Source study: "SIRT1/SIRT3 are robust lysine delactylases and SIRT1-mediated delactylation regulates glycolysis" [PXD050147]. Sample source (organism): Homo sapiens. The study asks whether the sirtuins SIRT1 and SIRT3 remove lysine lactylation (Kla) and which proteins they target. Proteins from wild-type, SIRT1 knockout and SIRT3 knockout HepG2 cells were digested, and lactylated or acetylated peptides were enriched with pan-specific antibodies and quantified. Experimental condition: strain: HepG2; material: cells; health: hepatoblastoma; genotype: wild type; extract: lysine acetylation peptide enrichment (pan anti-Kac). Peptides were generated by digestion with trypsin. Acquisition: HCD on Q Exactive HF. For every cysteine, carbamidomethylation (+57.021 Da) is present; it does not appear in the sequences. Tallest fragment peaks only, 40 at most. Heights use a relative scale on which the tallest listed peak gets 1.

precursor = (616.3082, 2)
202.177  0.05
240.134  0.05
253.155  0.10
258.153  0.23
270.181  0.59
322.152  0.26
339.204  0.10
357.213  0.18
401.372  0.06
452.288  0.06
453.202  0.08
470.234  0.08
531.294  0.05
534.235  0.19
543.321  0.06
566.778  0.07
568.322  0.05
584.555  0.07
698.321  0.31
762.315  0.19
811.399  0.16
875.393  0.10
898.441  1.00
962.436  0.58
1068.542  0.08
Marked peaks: 253.155 is b2-NH3, 258.153 is y2-CH4SO, 270.181 is b2, 322.152 is y2, 339.204 is b3-H2O, 357.213 is b3, 452.288 is b4-H2O, 470.234 is y4-CH4SO, 534.235 is y4, 566.778 is y9^2, 698.321 is y6-CH4SO, 762.315 is y6, 811.399 is y7-CH4SO, 875.393 is y7, 898.441 is y8-CH4SO, 962.436 is y8, 1068.542 is y9-CH4SO
Best match: VK[+42.0106]SINNPDM[+15.9949]R
Estimated confidence: firm
PTMs: acetylation on K2 and oxidation on M9
Molecular formula: C50H86N16O18S
Theoretical neutral mass: 1230.6027 Da
Error: -0.7 ppm
Bonds covered: 6 of 9
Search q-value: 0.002
Protein: ATP-citrate synthase (ACLY, P53396)
Species: Homo sapiens
Observed mass: 1230.602 Da